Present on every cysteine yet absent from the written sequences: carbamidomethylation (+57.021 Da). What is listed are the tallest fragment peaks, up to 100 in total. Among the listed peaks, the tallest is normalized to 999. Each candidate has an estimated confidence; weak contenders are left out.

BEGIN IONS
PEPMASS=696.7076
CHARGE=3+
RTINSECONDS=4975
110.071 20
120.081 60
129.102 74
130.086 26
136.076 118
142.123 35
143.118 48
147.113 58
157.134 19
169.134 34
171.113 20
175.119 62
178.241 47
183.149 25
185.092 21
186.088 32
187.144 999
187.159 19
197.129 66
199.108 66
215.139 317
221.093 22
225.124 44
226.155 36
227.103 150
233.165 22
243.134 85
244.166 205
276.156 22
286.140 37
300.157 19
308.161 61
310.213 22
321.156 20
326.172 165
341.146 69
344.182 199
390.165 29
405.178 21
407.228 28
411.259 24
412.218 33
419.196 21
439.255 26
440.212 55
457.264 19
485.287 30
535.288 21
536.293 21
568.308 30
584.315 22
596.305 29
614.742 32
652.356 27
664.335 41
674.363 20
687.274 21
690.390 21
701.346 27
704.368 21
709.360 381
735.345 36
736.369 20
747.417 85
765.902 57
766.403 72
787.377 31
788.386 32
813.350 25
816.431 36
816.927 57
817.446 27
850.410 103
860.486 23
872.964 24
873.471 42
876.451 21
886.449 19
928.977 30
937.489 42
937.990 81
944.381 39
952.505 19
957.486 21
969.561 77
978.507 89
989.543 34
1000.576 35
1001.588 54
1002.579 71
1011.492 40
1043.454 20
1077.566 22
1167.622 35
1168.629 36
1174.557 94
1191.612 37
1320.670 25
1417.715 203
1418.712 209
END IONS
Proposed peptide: TIELTLPENVKWEQYPK 99%
PTMs: none
Molecular formula: C97H150N22O29
Precursor mass error: +3.4 ppm
Bond coverage: 15 of 16
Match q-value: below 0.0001
Source protein: Copper amine oxidase-like protein (Moth_2343, Q2RG10)
Measured neutral mass: 2087.101 Da
Residues the ladder does not order: T1-I2
Identified fragments:
mz,ion
129.102,y1-H2O+
130.086,y1-NH3+
136.076,imm(Y)
147.113,y1+
187.144,a2+
197.129,b2-H2O+
199.108,internal PE-CO
215.139,b2+
225.124,internal IE-H2O
226.155,y2-H2O+
227.103,internal PE
243.134,internal IE
244.166,y2+
326.172,b3-H2O+
341.146,internal PEN
344.182,b3+
407.228,y3+
439.255,b4-H2O+
440.212,internal PENV
457.264,b4+
535.288,y4+
568.308,internal PENVK
596.305,y9++
664.335,y5+
709.360,y11++
765.902,y12++
766.403,y12++ isotope
816.431,y13++
816.927,y13++ isotope
850.410,y6+
872.964,y14++
873.471,y14++ isotope
928.977,y15-NH3++
937.489,y15++
937.990,y15++ isotope
978.507,y7+
1077.566,y8+
1191.612,y9+
1320.670,y10+
1417.715,y11+
1418.712,y11+ isotope
Apparently also in the isolation window: LGDYVNAGEPLAVFHVNDR (3+), giving b2+ 171.113, y1+ 175.119, b3+ 286.140, y7+ 886.449, y8+ 957.486, y10+ 1167.622

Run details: The sample material stems from Moorella thermoacetica ATCC 39073. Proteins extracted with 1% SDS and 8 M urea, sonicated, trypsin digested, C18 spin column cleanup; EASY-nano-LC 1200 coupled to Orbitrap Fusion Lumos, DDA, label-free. Sample conditions: strain: ATCC 39073. Proteins were cut into peptides with trypsin. The instrument was Orbitrap Fusion Lumos, and the fragmentation method was HCD.